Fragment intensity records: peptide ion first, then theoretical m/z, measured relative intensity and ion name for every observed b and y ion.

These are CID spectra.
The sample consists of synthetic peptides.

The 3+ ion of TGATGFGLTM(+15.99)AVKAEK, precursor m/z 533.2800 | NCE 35
720.382 (1.00) [y14++]
684.863 (0.62) [y13++]
634.339 (0.43) [y12++]
748.893 (0.38) [y15++]
605.829 (0.17) [y11++]
230.114 (0.09) [b3]
159.076 (0.07) [b2]
331.161 (0.06) [b4]
447.242 (0.05) [y8++]
726.364 (0.02) [b15++]
503.784 (0.02) [y9++]
475.287 (0.02) [y4]
388.183 (0.02) [b5]
592.273 (0.02) [b7]
574.356 (0.01) [y5]
645.393 (0.01) [y6]
396.718 (0.01) [y7++]
347.193 (0.01) [y3]
661.842 (0.01) [b14++]
806.404 (0.01) [b9]
705.357 (0.01) [b8]
792.428 (0.01) [y7]
893.476 (0.01) [y8]
323.200 (0.01) [y6++]
276.155 (0.01) [y2]
532.294 (0.01) [y10++]
1123.545 (0.01) [b12]
626.324 (0.01) [b13++]
238.147 (0.01) [y4++]
1063.582 (0.01) [y10]
1006.560 (0.01) [y9]
953.440 (0.01) [b10]
1024.477 (0.01) [b11]
1322.677 (0.01) [b14]
174.100 (0.01) [y3++]

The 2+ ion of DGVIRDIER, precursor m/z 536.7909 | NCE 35
479.277 (1.00) [y8++]
417.246 (0.13) [y3]
656.336 (0.11) [b6]
898.463 (0.08) [b8]
175.119 (0.03) [y1]
541.309 (0.02) [b5]
272.124 (0.01) [b3]
769.420 (0.01) [b7]
532.273 (0.01) [y4]
304.162 (0.01) [y2]
801.458 (0.01) [y6]
401.233 (0.01) [y6++]
450.767 (0.01) [y7++]
173.056 (0.01) [b2]
385.208 (0.01) [b4]
385.214 (0.01) [b7++]
344.690 (0.01) [y5++]
900.526 (0.01) [y7]
688.374 (0.01) [y5]
271.158 (0.01) [b5++]
449.735 (0.01) [b8++]
957.548 (0.01) [y8]
328.672 (0.01) [b6++]

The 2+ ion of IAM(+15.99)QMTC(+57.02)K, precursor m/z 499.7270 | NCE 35
407.666 (1.00) [y6++]
408.191 (1.00) [y3]
814.326 (0.49) [y6]
667.290 (0.32) [y5]
443.185 (0.24) [y7++]
885.363 (0.22) [y7]
539.232 (0.17) [y4]
307.143 (0.15) [y2]
591.263 (0.13) [b5]
460.222 (0.10) [b4]
185.128 (0.09) [b2]
332.164 (0.09) [b3]
852.341 (0.07) [b7]
692.311 (0.05) [b6]
147.113 (0.01) [y1]
270.119 (0.01) [y4++]
334.149 (0.01) [y5++]

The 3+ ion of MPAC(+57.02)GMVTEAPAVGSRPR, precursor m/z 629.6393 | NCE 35
829.909 (1.00) [y16++]
878.435 (0.97) [y17++]
714.375 (0.79) [y14++]
794.390 (0.76) [y15++]
570.810 (0.27) [y11++]
620.344 (0.25) [y12++]
455.764 (0.20) [y9++]
300.138 (0.12) [b3]
572.326 (0.12) [y5]
685.864 (0.07) [y13++]
460.168 (0.07) [b4]
420.246 (0.06) [y8++]
747.299 (0.05) [b7]
977.389 (0.04) [b9]
520.286 (0.04) [y10++]
671.395 (0.03) [y6]
517.190 (0.03) [b5]
648.230 (0.03) [b6]
229.101 (0.02) [b2]
742.432 (0.02) [y7]
272.172 (0.02) [y2]
839.485 (0.02) [y8]
1048.426 (0.02) [b10]
808.373 (0.01) [b16++]
910.522 (0.01) [y9]
428.273 (0.01) [y3]
515.305 (0.01) [y4]
336.201 (0.01) [y6++]
258.156 (0.01) [y4++]
856.899 (0.01) [b17++]
1216.516 (0.01) [b12]
1039.564 (0.01) [y10]
214.640 (0.01) [y3++]

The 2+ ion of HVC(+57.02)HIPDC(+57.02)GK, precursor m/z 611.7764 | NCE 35
576.245 (1.00) [y5]
647.308 (0.76) [b5]
986.418 (0.56) [y8]
364.165 (0.48) [y3]
859.388 (0.40) [b7]
237.135 (0.23) [b2]
689.329 (0.18) [y6]
288.626 (0.14) [y5++]
534.224 (0.14) [b4]
826.388 (0.13) [y7]
543.247 (0.12) [y9++]
538.724 (0.10) [b9++]
1076.440 (0.06) [b9]
1085.487 (0.06) [y9]
510.213 (0.04) [b8++]
493.713 (0.04) [y8++]
397.165 (0.03) [b3]
1019.419 (0.03) [b8]
479.192 (0.03) [y4]
413.697 (0.03) [y7++]
204.134 (0.02) [y2]
430.198 (0.02) [b7++]
372.684 (0.01) [b6++]
744.361 (0.01) [b6]
345.168 (0.01) [y6++]

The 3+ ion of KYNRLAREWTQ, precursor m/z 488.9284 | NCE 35
668.841 (1.00) [y10++]
659.854 (0.50) [b10++]
147.076 (0.23) [y1]
587.310 (0.15) [y9++]
609.331 (0.07) [b9++]
516.291 (0.05) [b8++]
360.177 (0.04) [y5++]
248.124 (0.04) [y2]
719.347 (0.02) [y5]
530.288 (0.01) [y8++]
452.238 (0.01) [y7++]
406.208 (0.01) [b3]
790.384 (0.01) [y6]
338.200 (0.01) [b5++]
451.770 (0.01) [b7++]
903.468 (0.01) [y7]
563.246 (0.01) [y4]
292.166 (0.01) [b2]
1173.612 (0.01) [y9]

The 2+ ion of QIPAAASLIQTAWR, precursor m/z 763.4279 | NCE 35
642.857 (1.00) [y12++]
1284.706 (0.42) [y12]
774.426 (0.15) [y6]
974.542 (0.13) [y8]
661.342 (0.11) [y5]
1045.579 (0.09) [y9]
533.283 (0.09) [y4]
361.198 (0.07) [y2]
752.430 (0.05) [b8]
887.510 (0.05) [y7]
865.514 (0.05) [b9]
432.235 (0.04) [y3]
242.150 (0.04) [b2]
1165.658 (0.04) [b12]
993.573 (0.04) [b10]
1116.616 (0.03) [y10]
552.314 (0.03) [b6]
1094.620 (0.02) [b11]
639.346 (0.02) [b7]
481.277 (0.02) [b5]
1351.737 (0.02) [b13]
699.399 (0.01) [y13++]
1187.653 (0.01) [y11]
410.240 (0.01) [b4]
339.203 (0.01) [b3]
594.330 (0.01) [y11++]
558.812 (0.01) [y10++]
1397.790 (0.01) [y13]

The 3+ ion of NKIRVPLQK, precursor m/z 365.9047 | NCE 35
354.729 (1.00) [b6++]
427.285 (0.81) [y7++]
491.332 (0.35) [y8++]
475.301 (0.30) [b8++]
485.308 (0.13) [y4]
411.271 (0.13) [b7++]
243.145 (0.09) [b2]
243.158 (0.09) [y4++]
147.113 (0.07) [y1]
256.669 (0.06) [b4++]
292.692 (0.05) [y5++]
306.203 (0.04) [b5++]
356.229 (0.04) [b3]
370.742 (0.03) [y6++]
708.452 (0.02) [b6]
275.171 (0.02) [y2]
584.377 (0.02) [y5]
611.399 (0.02) [b5]
388.255 (0.02) [y3]
512.330 (0.01) [b4]
740.478 (0.01) [y6]
821.536 (0.01) [b7]
178.618 (0.01) [b3++]
138.089 (0.01) [y2++]

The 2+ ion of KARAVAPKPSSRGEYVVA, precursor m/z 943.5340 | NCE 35
899.010 (1.00) [b17++]
1289.685 (0.62) [y12]
718.410 (0.54) [b14++]
822.531 (0.42) [b8]
849.476 (0.36) [b16++]
1530.828 (0.33) [y15]
1064.537 (0.28) [y10]
1360.722 (0.26) [y13]
843.968 (0.25) [y16++]
597.383 (0.25) [b6]
879.487 (0.23) [y17++]
625.378 (0.20) [b12++]
919.584 (0.20) [b9]
1459.790 (0.18) [y14]
799.942 (0.14) [b15++]
880.452 (0.13) [y8]
580.298 (0.12) [y5]
356.240 (0.11) [b3]
526.346 (0.11) [b5]
653.889 (0.09) [b13++]
793.420 (0.07) [y7]
427.278 (0.06) [b4]
694.436 (0.06) [b7]
765.917 (0.05) [y15++]
1192.632 (0.04) [y11]
967.484 (0.04) [y9]
1249.749 (0.03) [b12]
645.346 (0.03) [y12++]
484.246 (0.02) [y9++]
680.865 (0.02) [y13++]
1093.648 (0.02) [b11]
1006.616 (0.01) [b10]
730.399 (0.01) [y14++]
547.327 (0.01) [b11++]
1598.876 (0.01) [b15]
451.255 (0.01) [y4]
1435.813 (0.01) [b14]
460.295 (0.01) [b9++]
1686.929 (0.01) [y16]
637.319 (0.01) [y6]
1697.945 (0.01) [b16]